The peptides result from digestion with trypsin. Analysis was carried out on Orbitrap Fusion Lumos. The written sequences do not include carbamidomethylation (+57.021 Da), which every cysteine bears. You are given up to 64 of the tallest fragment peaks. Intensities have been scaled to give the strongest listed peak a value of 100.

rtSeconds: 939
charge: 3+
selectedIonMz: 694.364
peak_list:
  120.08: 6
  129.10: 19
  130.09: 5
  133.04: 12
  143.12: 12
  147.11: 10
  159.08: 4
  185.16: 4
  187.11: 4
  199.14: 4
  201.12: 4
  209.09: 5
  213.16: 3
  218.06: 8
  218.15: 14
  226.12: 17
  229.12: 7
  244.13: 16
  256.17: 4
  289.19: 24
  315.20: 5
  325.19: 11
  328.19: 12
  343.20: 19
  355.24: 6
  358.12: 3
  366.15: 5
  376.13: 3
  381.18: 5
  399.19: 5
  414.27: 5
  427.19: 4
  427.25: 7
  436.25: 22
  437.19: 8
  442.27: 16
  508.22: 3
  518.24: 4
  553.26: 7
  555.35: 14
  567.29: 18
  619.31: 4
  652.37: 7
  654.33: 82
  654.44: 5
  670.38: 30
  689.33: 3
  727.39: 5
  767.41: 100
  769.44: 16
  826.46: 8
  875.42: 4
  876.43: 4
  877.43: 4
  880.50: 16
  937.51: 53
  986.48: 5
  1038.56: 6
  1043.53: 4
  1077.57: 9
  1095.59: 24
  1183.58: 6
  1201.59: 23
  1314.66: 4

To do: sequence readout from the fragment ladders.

Precursor: m/z 694.364; charge: 3+; neutral mass: 2080.070 Da.

y series, reading in from the C-terminus, initial value water plus a proton (19.018):
y1 147.11: +128.09 = K
y2 218.15: +71.04 = A
y3 289.19: +71.04 = A
y4 436.25: +147.06 = F
y5 567.29: +131.04 = M
y6 654.33: +87.04 = S
y7 767.41: +113.08 = L/I
y8 880.50: +113.09 = L/I
y9 937.51: +57.01 = G
y10 1038.56: +101.05 = T
y11 1095.59: +57.03 = G
From: last y ion; to: whole peptide (MH+); difference: 985.49 = a stretch of undetermined residues

b ladder, starting at 1.007 for a proton, read from the N-terminus:
b2 244.13: +243.12 = a gap consistent with D + K, or R + S
b3 343.20: +99.07 = V
b4 442.27: +99.07 = V
b5 555.35: +113.08 = L/I
b6 670.38: +115.03 = D
b7 769.44: +99.06 = V
b8 826.46: +57.02 = G
b9 986.48: +160.02 = C(+57.02)
b ion 1201.59: +215.11 = a gap consistent with K + S, or N + T, or Q + S
b ion 1314.66: +113.07 = L/I

Putting the steps together: (243.12 Da)VVLDVGCGTGLLSMFAAK. This is not a full sequence. Read L as L or I.

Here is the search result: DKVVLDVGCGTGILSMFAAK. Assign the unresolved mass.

243.12: DK, 243.122 by calculation
Peptide mass: 2080.070 Da (calculated).

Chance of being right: 99%
Annotated peaks: imm F 120.08 | y1-H2O 129.10 | y1-NH3 130.09 | imm C(cam) 133.04 | y1 147.11 | internal-GT 159.08 | internal-VL-CO 185.16 | internal-VV 199.14 | y2-NH3 201.12 | internal-VL 213.16 | internal-GC 218.06 | y2 218.15 | b2-H2O 226.12 | internal-LD 229.12 | b2 244.13 | y3 289.19 | a3 315.20 | b3-H2O 325.19 | internal-VLD 328.19 | b3 343.20 | internal-SMF 366.15 | internal-GCGT 376.13 | a4 414.27 | internal-VVLD 427.25 | y4 436.25 | internal-SMFA 437.19 | b4 442.27 | b5 555.35 | y5 567.29 | y12-H2O^2 619.31 | b6-H2O 652.37 | y6 654.33 | b6 670.38 | y7 767.41 | b7 769.44 | b8 826.46 | y8 880.50 | y9 937.51 | b9 986.48 | y10 1038.56 | b10 1043.53 | y11-H2O 1077.57 | y11 1095.59 | b12-H2O 1183.58 | b12 1201.59 | b13 1314.66